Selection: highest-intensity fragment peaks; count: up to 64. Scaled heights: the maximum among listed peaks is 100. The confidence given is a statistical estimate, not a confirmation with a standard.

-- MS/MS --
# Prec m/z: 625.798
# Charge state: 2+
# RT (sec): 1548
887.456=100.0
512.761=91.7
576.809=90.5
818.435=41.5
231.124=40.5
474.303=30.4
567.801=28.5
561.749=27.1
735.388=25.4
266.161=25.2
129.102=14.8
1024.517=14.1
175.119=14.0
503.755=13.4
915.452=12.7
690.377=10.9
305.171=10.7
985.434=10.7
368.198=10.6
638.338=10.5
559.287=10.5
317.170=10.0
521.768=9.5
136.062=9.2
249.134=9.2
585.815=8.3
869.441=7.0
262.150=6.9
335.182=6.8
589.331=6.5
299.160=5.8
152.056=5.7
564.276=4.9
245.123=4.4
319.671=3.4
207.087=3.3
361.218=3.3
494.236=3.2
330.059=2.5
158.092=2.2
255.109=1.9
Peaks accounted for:
  175.119 y1 +R
  262.150 y2 +S
  361.218 y3 +V
  474.303 y4 +L
  589.331 y5 +D
  690.377 y6 +T
  818.435 y7 +Q
  985.434 y8 +S[Phospho]
  561.749 y9++ +H
  266.161 b2 +KH
  158.092 y1-NH3
  245.123 y2-NH3
  887.456 y8-H3PO4
  1024.517 y9-H3PO4
  512.761 y9-H3PO4++
  249.134 b2-NH3
  335.182 b3-H3PO4
  576.809 p-H3PO4++
Proposed sequence: KHS[Phospho]QTDLVSR
Confidence in the match: 99%
Modifications: phosphorylation on S3 | Formula: C48H84N17O20P | Backbone bonds with an ion: 9 of 9 | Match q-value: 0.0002 | Observed mass: 1249.581 Da

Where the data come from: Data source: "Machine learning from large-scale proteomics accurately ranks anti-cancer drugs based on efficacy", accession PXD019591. organism=Homo sapiens. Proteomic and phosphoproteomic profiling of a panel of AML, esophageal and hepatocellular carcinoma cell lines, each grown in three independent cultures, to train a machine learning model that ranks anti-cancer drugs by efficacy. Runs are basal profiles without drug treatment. Conditions of this sample: material: cancer cell line. Digest: trypsin. Run on Q Exactive Plus.